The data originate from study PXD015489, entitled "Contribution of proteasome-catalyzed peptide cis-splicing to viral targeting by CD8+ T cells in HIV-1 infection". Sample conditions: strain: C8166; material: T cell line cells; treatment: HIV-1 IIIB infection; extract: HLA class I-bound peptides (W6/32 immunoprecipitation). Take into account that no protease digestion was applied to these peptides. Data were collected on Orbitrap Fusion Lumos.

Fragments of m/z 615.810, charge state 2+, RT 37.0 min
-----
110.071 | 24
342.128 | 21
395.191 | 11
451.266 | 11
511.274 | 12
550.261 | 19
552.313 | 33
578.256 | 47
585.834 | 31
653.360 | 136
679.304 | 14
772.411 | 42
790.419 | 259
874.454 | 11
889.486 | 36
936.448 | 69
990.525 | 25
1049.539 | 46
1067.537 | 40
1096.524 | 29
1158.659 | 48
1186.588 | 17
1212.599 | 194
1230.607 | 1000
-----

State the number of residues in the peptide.
Length: 10 residues.

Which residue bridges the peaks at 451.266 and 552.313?
With a residue mass of 101.048, threonine (T) matches the gap of 101.047.

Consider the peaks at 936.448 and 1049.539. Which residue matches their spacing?
Measured gap 113.091 versus residue mass 113.084: a match to leucine or isoleucine (L/I).

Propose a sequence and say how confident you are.
(-17.03)-QETVHTTRLY 0.99

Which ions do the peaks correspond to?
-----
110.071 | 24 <imm. H>
342.128 | 21 <b_3>
395.191 | 11 <unassigned>
451.266 | 11 <y_3>
511.274 | 12 <unassigned>
550.261 | 19 <a_5>
552.313 | 33 <y_4>
578.256 | 47 <b_5>
585.834 | 31 <unassigned>
653.360 | 136 <y_5>
679.304 | 14 <b_6>
772.411 | 42 <y_6-H2O>
790.419 | 259 <y_6>
874.454 | 11 <unassigned>
889.486 | 36 <y_7>
936.448 | 69 <b_8>
990.525 | 25 <y_8>
1049.539 | 46 <b_9>
1067.537 | 40 <unassigned>
1096.524 | 29 <unassigned>
1158.659 | 48 <unassigned>
1186.588 | 17 <unassigned>
1212.599 | 194 <unassigned>
1230.607 | 1000 <precursor>
-----

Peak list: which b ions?
b3, b5, b6, b8 and b9.